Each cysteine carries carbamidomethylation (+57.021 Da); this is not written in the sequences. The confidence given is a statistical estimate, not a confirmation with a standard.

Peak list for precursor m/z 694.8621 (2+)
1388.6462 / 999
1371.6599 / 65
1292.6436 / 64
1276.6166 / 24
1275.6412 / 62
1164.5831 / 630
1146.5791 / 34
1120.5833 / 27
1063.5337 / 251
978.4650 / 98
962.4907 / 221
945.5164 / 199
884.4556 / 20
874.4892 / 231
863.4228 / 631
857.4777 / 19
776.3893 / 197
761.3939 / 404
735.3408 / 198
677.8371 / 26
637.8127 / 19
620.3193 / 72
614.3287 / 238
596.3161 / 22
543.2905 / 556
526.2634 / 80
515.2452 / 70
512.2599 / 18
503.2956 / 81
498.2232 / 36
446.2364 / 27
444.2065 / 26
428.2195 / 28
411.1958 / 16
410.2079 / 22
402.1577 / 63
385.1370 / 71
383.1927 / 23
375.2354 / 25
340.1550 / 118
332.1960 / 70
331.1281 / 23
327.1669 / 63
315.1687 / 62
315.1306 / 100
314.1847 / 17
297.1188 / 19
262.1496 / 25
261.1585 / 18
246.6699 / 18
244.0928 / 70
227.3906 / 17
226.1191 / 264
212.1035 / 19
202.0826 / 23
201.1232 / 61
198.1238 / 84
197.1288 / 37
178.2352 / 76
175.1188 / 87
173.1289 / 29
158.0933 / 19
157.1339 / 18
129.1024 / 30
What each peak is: 332.20 -> y3 +QGK, 446.24 -> y4 +N, 543.29 -> y5 +P, 614.33 -> y6 +A, 761.39 -> y7 +F, 874.49 -> y8 +I, 945.52 -> y9 +A, 1275.64 -> y12 +SNE, 201.12 -> b2 +LS, 315.17 -> b3 +N, 444.21 -> b4 +E, 515.25 -> b5 +A, 129.10 -> y1-H2O, 314.18 -> y3-H2O, 526.26 -> y5-NH3, 498.22 -> b5-NH3, 173.13 -> a2, 297.12 -> internal NEA-H2O, 315.13 -> internal NEA, 331.13 -> internal SNE
Best match: LSNEAIFAPNQGK (99%)
PTMs: none | Theoretical neutral mass: 1387.7096 Da | Share of listed intensity explained: 32% | Bond coverage: 10 of 12 | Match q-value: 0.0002 | Species: Trichoplusia ni | Residues the ladder does not order: Q11-K13

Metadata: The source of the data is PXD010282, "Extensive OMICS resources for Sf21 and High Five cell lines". The study's record names Spodoptera frugiperda and Trichoplusia ni. The protein sample was treated with trypsin for digestion. The peak lists were processed by MaxQuant, which moves fragments of known charge to their 1+ m/z.